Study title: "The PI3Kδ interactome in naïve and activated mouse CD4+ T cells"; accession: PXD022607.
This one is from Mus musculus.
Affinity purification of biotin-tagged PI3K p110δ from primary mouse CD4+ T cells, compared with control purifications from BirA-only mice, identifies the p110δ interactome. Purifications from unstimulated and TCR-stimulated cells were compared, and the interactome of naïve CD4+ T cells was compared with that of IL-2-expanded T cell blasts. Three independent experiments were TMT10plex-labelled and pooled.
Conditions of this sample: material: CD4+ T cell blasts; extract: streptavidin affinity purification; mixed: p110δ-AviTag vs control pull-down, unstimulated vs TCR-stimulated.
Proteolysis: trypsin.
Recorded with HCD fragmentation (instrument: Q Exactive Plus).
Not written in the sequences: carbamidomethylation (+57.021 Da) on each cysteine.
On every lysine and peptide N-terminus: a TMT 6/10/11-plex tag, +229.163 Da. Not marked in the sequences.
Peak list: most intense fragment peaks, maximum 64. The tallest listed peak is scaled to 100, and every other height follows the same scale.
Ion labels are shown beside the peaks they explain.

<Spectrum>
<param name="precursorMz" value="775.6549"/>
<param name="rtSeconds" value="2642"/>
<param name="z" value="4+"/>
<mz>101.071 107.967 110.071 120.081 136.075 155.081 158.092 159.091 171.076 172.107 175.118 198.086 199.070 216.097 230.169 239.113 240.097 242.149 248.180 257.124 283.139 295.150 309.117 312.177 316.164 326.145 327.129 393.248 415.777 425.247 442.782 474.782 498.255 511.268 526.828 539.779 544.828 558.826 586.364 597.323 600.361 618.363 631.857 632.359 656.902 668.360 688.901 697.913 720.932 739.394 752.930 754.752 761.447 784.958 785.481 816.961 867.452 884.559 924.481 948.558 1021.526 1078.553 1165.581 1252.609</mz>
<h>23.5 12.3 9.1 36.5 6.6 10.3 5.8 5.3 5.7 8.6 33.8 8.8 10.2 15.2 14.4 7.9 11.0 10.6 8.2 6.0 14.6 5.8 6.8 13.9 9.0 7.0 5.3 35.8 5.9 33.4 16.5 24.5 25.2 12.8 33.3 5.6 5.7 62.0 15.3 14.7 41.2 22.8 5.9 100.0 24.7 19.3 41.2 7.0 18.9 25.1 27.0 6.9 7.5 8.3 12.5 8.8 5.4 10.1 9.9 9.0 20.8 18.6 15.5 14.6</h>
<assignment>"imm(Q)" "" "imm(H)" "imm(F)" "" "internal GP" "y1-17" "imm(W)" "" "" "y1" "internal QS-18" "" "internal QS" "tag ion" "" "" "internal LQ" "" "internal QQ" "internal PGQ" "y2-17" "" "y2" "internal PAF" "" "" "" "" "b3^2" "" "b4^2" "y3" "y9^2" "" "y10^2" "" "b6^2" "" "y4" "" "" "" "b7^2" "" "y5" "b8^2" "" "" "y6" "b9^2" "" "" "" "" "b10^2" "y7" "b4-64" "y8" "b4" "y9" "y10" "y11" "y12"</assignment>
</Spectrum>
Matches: {"M(+15.99)KDVPAFLQQSQSSGPGQAAVWHR": "very strong"}
PTMs: oxidation on M1; Chemical formula: C131[13C]8H217N37[15N]2O39S; Precursor mass error: -7.1 ppm; Share of listed intensity explained: 67%; Backbone bonds with an ion: 19 of 23; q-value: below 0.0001; Protein: 26S proteasome non-ATPase regulatory subunit 13 (Psmd13, Q9WVJ2); Position in protein: 1-24; Taxon: Mus musculus; Measured neutral mass: 3098.590 Da; Residues the ladder does not order: M1-D3, P5-A6, S11-Q12